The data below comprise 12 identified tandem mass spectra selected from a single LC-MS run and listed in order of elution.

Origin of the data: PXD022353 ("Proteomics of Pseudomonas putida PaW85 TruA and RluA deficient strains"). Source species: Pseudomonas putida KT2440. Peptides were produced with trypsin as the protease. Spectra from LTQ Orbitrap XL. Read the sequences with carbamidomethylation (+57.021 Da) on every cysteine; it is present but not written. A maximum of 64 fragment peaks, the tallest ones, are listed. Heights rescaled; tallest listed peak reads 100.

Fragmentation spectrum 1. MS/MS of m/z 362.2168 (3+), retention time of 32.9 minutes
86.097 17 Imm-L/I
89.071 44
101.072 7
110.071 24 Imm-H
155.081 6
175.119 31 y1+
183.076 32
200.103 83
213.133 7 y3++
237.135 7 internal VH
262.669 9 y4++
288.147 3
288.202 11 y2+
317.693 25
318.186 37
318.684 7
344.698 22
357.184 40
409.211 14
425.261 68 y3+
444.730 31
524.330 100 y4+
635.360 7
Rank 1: ALRGYVHLR (0.99)
PTMs: none | Chemical formula: C49H81N17O11 | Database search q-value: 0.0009

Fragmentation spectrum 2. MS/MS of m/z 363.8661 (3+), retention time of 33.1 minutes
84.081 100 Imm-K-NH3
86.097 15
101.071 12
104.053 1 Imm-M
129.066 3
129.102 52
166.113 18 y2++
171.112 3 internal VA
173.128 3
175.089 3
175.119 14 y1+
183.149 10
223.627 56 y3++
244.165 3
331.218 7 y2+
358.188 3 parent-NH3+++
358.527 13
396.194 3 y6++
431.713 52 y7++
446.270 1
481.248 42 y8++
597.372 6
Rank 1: KVAMVDDRR (0.99)
PTMs: none | Chemical formula: C44H80N16O14S | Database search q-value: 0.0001 | Organism: Pseudomonas putida

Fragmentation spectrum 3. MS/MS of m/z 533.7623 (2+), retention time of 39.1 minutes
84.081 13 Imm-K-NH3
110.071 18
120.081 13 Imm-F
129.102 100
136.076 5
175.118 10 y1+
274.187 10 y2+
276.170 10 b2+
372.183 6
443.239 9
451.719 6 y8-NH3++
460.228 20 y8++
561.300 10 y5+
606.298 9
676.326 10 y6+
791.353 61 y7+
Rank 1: FKDDASEVR (0.99)
PTMs: none | Chemical formula: C45H71N13O17 | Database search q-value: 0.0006 | Organism: Pseudomonas putida

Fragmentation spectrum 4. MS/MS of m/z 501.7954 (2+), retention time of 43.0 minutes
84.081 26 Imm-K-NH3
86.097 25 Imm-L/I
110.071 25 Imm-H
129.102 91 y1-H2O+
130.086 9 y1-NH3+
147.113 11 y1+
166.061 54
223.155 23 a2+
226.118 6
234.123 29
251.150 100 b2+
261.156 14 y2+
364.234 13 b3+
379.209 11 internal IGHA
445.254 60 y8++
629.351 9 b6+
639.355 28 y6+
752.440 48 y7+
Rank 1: IHIGHALNK (0.99)
PTMs: none | Chemical formula: C45H75N15O11 | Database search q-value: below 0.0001 | Organism: Pseudomonas putida

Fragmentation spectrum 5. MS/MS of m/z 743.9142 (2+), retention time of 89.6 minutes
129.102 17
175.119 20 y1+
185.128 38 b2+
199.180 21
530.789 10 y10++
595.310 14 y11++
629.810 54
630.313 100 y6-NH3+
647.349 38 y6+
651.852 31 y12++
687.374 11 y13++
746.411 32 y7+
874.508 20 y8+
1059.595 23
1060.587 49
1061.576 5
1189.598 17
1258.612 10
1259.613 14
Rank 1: LALEGEKVASNSIR (0.99)
PTMs: none | Chemical formula: C63H111N19O22 | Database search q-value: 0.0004 | Organism: Pseudomonas putida

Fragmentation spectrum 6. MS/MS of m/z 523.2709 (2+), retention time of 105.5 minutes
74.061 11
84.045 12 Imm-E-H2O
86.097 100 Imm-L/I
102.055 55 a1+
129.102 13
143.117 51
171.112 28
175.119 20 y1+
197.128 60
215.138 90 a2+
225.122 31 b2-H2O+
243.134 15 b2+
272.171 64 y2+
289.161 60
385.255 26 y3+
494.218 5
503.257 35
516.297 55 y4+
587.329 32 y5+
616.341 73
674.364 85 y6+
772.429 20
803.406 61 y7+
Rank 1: ELESAMLPR (0.99)
PTMs: none | Chemical formula: C44H76N12O15S | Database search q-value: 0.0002 | Organism: Pseudomonas putida

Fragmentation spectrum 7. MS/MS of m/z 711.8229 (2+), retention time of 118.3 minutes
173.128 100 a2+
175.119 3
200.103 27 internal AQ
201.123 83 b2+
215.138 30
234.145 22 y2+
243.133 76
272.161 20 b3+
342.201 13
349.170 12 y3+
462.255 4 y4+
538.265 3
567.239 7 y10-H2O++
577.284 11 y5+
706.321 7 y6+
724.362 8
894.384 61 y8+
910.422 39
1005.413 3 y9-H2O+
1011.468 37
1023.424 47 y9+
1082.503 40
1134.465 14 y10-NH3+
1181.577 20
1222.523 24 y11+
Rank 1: SLAQEGMEDLDSK (0.99)
PTMs: none | Chemical formula: C57H95N15O25S | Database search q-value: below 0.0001 | Organism: Pseudomonas putida

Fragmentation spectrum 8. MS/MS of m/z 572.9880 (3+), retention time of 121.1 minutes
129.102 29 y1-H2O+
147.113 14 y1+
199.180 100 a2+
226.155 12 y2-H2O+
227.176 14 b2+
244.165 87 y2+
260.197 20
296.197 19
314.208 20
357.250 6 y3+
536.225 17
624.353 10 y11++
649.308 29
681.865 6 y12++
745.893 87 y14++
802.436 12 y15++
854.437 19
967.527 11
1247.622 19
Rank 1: LLGADGEYGKDLKLPK (0.90)
PTMs: none | Chemical formula: C78H129N19O24 | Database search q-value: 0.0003 | Organism: Pseudomonas putida

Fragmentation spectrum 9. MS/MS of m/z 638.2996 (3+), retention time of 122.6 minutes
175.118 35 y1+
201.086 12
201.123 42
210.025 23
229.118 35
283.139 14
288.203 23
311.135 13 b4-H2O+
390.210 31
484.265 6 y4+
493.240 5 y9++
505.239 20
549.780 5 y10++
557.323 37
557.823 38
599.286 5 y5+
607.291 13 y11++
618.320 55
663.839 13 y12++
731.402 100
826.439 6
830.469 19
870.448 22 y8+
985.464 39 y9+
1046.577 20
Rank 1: EGAAEELDIDGTIDHTAR (0.90)
PTMs: none | Chemical formula: C78H125N23O33 | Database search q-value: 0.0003 | Organism: Pseudomonas putida
Probably co-isolated: LDDTVILDGASR, charge 2, m/z 637.83; its peaks: 229.118 is b2+; 390.210 is y4+; 505.239 is y5+; 618.320 is y6+; 731.402 is y7+; 830.469 is y8+

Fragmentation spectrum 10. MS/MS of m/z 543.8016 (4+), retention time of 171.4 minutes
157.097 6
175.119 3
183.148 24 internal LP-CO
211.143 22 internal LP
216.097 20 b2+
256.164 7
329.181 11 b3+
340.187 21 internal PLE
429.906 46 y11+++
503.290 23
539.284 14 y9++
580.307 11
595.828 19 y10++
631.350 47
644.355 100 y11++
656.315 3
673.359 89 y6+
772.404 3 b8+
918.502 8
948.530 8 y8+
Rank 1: TNLVGMGVLPLEFKPGTDRK (0.90)
PTMs: none | Chemical formula: C97H162N26O28S | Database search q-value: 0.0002 | Organism: Pseudomonas putida
Probably co-isolated: GVVVNIESTVQSIQR, charge 3, m/z 543.64; its peaks: 157.097 is b2+; 175.119 is y1+; 256.164 is b3+; 503.290 is y4+; 631.350 is y5+; 918.502 is y8+

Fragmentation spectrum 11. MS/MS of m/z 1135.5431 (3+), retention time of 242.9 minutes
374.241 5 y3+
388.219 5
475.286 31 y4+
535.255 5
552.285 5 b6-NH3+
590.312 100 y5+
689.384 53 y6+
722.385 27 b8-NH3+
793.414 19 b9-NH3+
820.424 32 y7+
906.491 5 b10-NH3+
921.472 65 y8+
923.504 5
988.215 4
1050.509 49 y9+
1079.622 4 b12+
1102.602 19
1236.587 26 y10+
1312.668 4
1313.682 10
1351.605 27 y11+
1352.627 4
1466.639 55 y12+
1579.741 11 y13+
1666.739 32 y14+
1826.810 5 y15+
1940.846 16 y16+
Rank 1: GLVNNAGLALGVDAAQNCSLDDWETMVDTNIK (0.90)
PTMs: only the fixed ones | Chemical formula: C143H230N40O52S2 | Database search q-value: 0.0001 | Organism: Pseudomonas putida

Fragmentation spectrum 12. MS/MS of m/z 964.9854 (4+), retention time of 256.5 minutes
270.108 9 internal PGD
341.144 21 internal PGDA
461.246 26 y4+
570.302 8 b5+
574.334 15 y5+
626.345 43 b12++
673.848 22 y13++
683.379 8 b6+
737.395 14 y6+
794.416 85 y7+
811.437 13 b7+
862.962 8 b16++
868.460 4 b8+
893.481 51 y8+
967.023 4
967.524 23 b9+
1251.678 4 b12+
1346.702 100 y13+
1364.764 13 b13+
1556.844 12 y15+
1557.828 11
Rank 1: RGDIQIQGVGNLLTQMAGCCQPLPGDAIVGYITQGR (0.90)
PTMs: only the fixed ones | Chemical formula: C163H270N50O52S3 | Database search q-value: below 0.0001 | Organism: Pseudomonas putida